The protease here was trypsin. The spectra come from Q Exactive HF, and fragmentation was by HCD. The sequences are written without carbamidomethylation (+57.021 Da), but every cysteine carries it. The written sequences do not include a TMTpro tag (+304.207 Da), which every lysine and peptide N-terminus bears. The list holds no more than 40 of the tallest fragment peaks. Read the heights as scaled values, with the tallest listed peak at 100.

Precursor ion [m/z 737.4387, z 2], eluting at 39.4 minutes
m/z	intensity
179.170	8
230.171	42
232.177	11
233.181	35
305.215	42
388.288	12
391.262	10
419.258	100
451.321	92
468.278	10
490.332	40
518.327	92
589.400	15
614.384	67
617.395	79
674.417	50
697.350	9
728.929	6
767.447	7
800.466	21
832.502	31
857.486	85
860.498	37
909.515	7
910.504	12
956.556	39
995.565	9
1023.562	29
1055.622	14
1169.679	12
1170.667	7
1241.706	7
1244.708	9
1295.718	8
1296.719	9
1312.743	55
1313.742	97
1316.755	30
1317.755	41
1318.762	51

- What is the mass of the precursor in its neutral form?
  The neutral mass is 1472.863 Da, from (m/z − 1.00728) × 2.

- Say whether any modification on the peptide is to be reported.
  The answer is no.

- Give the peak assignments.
  419.258: b1
451.321: y1
518.327: b2
857.486: y4
617.395: b3
614.384: y2
674.417: b4
305.215: intact tag
490.332: a2
956.556: y5
860.498: b5
832.502: a5
1023.562: b6
800.466: y3
589.400: a3
1055.622: y6
391.262: a1
995.565: a6
728.929: p-NH3^2+

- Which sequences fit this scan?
  NVVGWYK
Match confidence: very strong, 99%